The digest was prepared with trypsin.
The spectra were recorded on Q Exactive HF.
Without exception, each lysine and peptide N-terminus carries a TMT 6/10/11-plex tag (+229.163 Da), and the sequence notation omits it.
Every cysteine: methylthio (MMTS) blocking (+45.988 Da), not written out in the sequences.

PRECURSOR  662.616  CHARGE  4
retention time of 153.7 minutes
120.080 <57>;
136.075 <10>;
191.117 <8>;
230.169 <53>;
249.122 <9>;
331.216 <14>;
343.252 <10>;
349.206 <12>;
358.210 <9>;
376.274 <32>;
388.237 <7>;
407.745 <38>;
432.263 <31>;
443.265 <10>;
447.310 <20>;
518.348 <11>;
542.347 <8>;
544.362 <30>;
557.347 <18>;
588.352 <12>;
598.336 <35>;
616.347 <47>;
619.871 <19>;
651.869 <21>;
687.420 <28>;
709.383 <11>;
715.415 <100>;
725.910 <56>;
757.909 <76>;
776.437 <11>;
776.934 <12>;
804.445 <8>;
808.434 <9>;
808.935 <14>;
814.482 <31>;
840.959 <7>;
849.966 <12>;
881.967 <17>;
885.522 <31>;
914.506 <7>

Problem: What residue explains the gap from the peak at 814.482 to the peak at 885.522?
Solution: With a residue mass of 71.037, alanine (A) matches the gap of 71.040.

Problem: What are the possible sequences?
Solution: TTPSVVAFTPDGERLVGM[Oxidation]PAK
Estimated confidence: 99%

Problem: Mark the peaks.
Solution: 715.415 b5, 757.909 y12^2, 120.080 imm. F, 725.910 y12-64^2, 230.169 tag ion, 616.347 b4, 598.336 b4-18, 376.274 y1, 432.263 b2, 814.482 b6, 885.522 b7, 544.362 y3, 687.420 a5, 651.869 y10^2, 447.310 y2, 619.871 y10-64^2, 881.967 y14^2, 331.216 b1, 808.935 y13^2+i, 849.966 y14-64^2, 588.352 a4, 776.934 y13-64^2+i, 709.383 y11^2, 776.437 y13-64^2, 808.434 y13^2, 249.122 int. FT

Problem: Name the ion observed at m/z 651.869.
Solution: m/z 651.869 corresponds to y10^2, i.e. the last 10 residues (GERLVGMPAK), charge 2+.

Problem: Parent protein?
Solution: Stress-70 protein, mitochondrial (Hspa9, P48721, Rattus norvegicus), residues 86 to 106.

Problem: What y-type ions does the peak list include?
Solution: y1, y2, y3, y10, y11, y12, y13 and y14.